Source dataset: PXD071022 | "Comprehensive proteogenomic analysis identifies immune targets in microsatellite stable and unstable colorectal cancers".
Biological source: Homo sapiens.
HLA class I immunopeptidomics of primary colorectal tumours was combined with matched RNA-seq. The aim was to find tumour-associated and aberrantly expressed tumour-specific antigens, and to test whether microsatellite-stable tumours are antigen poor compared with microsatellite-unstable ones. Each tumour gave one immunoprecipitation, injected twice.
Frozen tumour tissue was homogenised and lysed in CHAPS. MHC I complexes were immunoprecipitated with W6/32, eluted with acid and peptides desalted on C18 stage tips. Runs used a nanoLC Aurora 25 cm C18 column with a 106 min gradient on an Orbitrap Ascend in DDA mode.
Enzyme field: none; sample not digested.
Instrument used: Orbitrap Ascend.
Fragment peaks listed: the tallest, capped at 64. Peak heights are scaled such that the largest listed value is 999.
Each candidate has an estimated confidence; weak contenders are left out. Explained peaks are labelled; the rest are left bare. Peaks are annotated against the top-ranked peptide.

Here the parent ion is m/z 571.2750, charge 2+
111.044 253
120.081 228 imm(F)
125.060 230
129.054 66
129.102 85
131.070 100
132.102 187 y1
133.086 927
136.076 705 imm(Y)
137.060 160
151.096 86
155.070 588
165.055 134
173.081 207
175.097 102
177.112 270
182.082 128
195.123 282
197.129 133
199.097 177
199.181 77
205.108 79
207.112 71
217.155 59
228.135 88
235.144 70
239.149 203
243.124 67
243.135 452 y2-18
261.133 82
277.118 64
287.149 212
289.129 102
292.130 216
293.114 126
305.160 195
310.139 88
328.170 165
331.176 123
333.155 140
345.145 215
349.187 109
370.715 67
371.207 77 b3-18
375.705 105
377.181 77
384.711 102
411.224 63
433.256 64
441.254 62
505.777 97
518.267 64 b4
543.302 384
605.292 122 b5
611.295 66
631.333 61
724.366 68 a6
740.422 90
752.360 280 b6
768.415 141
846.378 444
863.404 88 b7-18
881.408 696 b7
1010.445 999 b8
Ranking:
1) KPYESFEEL: 98%
Monoisotopic mass: 1140.5339 Da | Precursor error: +1.3 ppm | Intensity explained: 32% | Bond coverage: 5 of 8 | Species: Homo sapiens | Observed mass: 1140.535 Da